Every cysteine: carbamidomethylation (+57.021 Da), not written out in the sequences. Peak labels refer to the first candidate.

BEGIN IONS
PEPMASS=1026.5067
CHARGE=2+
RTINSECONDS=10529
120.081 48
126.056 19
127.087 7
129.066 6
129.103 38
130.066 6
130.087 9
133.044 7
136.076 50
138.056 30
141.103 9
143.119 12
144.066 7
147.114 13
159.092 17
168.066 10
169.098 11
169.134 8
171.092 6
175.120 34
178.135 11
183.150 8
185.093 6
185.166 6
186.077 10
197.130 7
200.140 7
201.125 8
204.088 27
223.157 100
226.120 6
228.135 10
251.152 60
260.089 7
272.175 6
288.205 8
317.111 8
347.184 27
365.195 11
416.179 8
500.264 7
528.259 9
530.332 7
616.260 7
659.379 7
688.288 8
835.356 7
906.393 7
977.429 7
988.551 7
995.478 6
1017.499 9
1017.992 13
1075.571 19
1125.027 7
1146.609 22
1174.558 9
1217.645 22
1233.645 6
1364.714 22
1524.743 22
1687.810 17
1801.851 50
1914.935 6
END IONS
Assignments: 120.08 (imm(F)) | 133.04 (imm(C(cam))) | 136.08 (imm(Y)) | 175.12 (y(1)) | 200.14 (internal IN-CO) | 201.13 (internal TV) | 223.16 (a(2)) | 228.14 (internal IN) | 251.15 (b(2)) | 347.18 (b(3)-H2O) | 365.20 (b(3)) | 500.26 (a(4)) | 528.26 (b(4)) | 530.33 (y(4)) | 659.38 (y(5)) | 688.29 (b(5)) | 835.36 (b(6)) | 906.39 (b(7)) | 977.43 (b(8)) | 1017.50 (p-H2O++) | 1017.99 (p-NH3++) | 1075.57 (y(9)) | 1146.61 (y(10)) | 1217.65 (y(11)) | 1364.71 (y(12)) | 1524.74 (y(13)) | 1687.81 (y(14)) | 1801.85 (y(15)) | 1914.94 (y(16))
Suggested sequence: HINYCFAASTVEEIIER (confidence 0.99)
Modifications: only the fixed ones | Elemental formula: C90H138N24O29S | Calculated mass: 2050.9782 Da | Mass error: +10.0 ppm | Intensity explained: 63% | Bonds covered: 11 of 16 | Protein's organism: Bombyx mori | Observed mass: 2050.999 Da

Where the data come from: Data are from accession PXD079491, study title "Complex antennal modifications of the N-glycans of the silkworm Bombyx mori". Species sampled: Bombyx mori. The study characterises the N-glycome and N-glycoproteome of the silkworm Bombyx mori larvae and pupae, including virus-susceptible and virus-resistant strains, and finds glucuronylated and phosphorylcholine-modified glycans. The deposited run is a HILIC-enriched tryptic glycopeptide sample used to identify which proteins carry these glycans. The sample: extract: HILIC glycopeptide enrichment, trypsin in-solution digest. The digesting enzyme was trypsin. The peptide ions were fragmented by HCD; the mass spectrometer was Q Exactive HF.